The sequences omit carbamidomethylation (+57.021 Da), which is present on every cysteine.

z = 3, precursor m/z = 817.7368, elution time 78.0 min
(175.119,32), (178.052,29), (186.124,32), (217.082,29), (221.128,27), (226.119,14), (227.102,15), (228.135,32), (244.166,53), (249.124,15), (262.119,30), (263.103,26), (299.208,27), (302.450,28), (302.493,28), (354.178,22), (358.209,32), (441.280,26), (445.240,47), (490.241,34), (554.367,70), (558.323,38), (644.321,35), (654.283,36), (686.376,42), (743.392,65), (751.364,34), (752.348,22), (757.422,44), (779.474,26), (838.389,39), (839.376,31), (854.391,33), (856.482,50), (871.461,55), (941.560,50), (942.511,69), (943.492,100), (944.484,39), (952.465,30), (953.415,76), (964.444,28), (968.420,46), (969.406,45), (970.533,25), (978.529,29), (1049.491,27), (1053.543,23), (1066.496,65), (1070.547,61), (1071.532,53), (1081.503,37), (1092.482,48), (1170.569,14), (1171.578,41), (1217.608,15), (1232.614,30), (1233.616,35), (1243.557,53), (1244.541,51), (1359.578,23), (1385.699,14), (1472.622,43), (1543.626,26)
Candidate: GESKLEVLNFDFQ(+0.98)ANAQLSNPK selected as M+1, probability 45%; alternatively GESKLEVLN(+0.98)FDFQANAQLSNPK selected as M+1, probability 15%; alternatively GESKLEVLN(+0.98)FDFQ(+0.98)ANAQLSNPK, probability 10%; alternatively none of these, probability 30%
The extra dalton could be deamidation or an isotope peak.
Neutral mass: 2450.189 Da (M+1 peak)
Interpreted peaks under the best match: 244.166 y2, 358.209 y3, 445.240 y4, 558.323 y5, 644.321 b6, 686.376 y6, 743.392 b7, 757.422 y7, 838.389 b15-H2O^2+, 856.482 b8, 871.461 y8, 942.511 y9, 970.533 b9, 1053.543 y10-H2O, 1071.532 y10, 1232.614 b11, 1233.616 b11 isotope

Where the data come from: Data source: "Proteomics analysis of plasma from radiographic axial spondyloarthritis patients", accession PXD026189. Sample source (organism): Homo sapiens. Enzyme: trypsin. MS used: Q Exactive HF.